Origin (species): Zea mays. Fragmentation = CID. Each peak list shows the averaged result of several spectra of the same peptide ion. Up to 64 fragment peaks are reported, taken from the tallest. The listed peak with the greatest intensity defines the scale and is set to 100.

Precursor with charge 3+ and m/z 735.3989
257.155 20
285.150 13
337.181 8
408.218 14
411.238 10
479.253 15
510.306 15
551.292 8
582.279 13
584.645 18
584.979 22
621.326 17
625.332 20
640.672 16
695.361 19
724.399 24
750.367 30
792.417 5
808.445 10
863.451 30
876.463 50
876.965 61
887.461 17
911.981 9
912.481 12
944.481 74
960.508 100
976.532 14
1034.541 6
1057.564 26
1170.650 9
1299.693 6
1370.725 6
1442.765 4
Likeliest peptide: GGAVPAPAAAAAELIGYVDVHVR
How sure: 99%
Molecular formula: C99H158N28O29
Peak assignments: 960.508 y19 2+; 944.481 y8; 876.965 y17 2+ isotope; 876.463 y17 2+; 1057.564 y9; 724.399 y6; 625.332 y5; 257.155 y2-NH3; 621.326 b8; 887.461 y7; 479.253 internal PAPAAA; 510.306 y4; 408.218 internal PAPAA; 285.150 b4; 912.481 y18 2+ isotope; 411.238 y3; 911.981 y18 2+; 1170.650 y10; 337.181 internal PAPA; 1370.725 y12; 1299.693 y11; 792.417 y15 2+